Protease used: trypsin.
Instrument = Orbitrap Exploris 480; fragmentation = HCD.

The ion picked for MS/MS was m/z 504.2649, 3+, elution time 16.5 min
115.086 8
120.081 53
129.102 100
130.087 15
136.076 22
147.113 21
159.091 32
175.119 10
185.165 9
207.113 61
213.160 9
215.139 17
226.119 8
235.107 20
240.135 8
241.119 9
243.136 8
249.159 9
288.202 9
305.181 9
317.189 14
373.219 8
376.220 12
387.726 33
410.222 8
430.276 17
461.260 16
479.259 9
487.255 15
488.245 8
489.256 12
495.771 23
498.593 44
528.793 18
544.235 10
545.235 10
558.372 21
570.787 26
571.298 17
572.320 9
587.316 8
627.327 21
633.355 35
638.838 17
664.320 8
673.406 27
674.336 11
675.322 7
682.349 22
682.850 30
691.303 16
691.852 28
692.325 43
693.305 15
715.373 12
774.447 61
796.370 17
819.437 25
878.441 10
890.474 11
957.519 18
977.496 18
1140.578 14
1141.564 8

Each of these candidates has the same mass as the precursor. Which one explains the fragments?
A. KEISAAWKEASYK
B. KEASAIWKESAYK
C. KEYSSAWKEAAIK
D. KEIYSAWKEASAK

KEIYSAWKEASAK, choice D. Matches among the b and y ions: 6 for A, 5 for B, 4 for C and 15 for D.

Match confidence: 0.90
Peaks accounted for: y1 +K 147.113, y3 +SA 305.181, y4 +A 376.220, y6 +KE 633.355, y7 +W 819.437, y7^2+ 410.222, y8 +A 890.474, y9 +S 977.496, y9^2+ 489.256, y10 +Y 1140.578, y10^2+ 570.787, y11^2+ +I 627.327, y12^2+ +E 691.852, b7 878.441, b12^2+ 682.850, y1-H2O 129.102, y1-NH3 130.087, y5-H2O 487.255, b2-H2O 240.135, b2-NH3 241.119, b12-NH3^2+ 674.336, parent-NH3^3+ 498.593, Imm-Y 136.076, Imm-W 159.091
Likely also present: FSGYVGGKQVDTPR/3 at m/z 504.26, with y1 175.119, b2 235.107, y3 373.219, y4 488.245, y5 587.316, y6 715.373